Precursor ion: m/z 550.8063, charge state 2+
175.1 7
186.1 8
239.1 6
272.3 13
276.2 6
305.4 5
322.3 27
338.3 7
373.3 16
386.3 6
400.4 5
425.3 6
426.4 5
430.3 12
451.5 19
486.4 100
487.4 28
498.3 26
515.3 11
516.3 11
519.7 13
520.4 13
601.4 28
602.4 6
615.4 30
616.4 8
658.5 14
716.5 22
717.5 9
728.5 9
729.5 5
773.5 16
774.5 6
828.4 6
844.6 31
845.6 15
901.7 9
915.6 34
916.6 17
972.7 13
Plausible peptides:
  (cam)-KAKDDLPTR	tentative, 55%
  K(cam)AKDDLPTR	doubtful, 15%
  something unlisted	doubtful, 30%
Peaks accounted for (top candidate):
175.1 7 n/a
186.1 8 b1+
239.1 6 b2-H2O+
272.3 13 n/a
276.2 6 y2+
305.4 5 n/a
322.3 27 n/a
338.3 7 n/a
373.3 16 y3+
386.3 6 n/a
400.4 5 n/a
425.3 6 n/a
426.4 5 n/a
430.3 12 n/a
451.5 19 n/a
486.4 100 y4+
487.4 28 y4+ iso1
498.3 26 n/a
515.3 11 n/a
516.3 11 n/a
519.7 13 n/a
520.4 13 n/a
601.4 28 y5+
602.4 6 y5+ iso1
615.4 30 b5+
616.4 8 b5+ iso1
658.5 14 n/a
716.5 22 y6+
717.5 9 y6+ iso1
728.5 9 b6+
729.5 5 b6+ iso1
773.5 16 n/a
774.5 6 n/a
828.4 6 n/a
844.6 31 y7+
845.6 15 y7+ iso1
901.7 9 n/a
915.6 34 y8+
916.6 17 y8+ iso1
972.7 13 n/a

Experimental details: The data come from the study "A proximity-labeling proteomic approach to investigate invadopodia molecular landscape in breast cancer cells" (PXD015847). Source species: Homo sapiens. Experimental condition: strain: MDA-MB-231; material: cells; extract: avidin pulldown of biotinylated proteins. Enzyme: trypsin. The instrument used was LTQ Orbitrap Velos. The fragment scans are low resolution (about ±0.5 m/z).